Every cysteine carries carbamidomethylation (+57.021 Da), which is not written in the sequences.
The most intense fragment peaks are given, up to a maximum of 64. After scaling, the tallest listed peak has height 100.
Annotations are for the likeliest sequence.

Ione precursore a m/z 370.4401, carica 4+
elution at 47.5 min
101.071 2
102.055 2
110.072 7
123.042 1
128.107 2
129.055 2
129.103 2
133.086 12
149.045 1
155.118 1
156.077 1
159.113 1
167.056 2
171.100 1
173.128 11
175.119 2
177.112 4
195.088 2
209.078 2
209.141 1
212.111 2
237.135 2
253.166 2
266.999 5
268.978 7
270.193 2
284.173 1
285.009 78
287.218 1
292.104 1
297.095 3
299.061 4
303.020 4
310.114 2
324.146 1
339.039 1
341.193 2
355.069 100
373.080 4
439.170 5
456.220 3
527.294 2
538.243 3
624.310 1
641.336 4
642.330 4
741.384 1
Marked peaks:
284.173  y2 +HK
341.193  y3 +G
171.100  y3²⁺
456.220  y4 +D
642.330  y6 +SV
741.384  y7 +V
129.103  y1-H2O
624.310  y6-H2O
173.128  a2
110.072  immonium H
Potential peptides: {"TVDWHVVSVDGHK": "85%", "something else": "15%"}
Modified residues: none
Formula: C66H99N19O20
Theoretical neutral mass: 1477.7314 Da
Mass error: -0.1 ppm
Share of listed intensity explained: 11%
Bond coverage: 5 of 12
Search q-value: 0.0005
Peptide ends: one end was not made by the enzyme

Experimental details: Enzyme used for proteolysis: trypsin. The peptide ions were fragmented by HCD; the mass spectrometer was Q Exactive HF.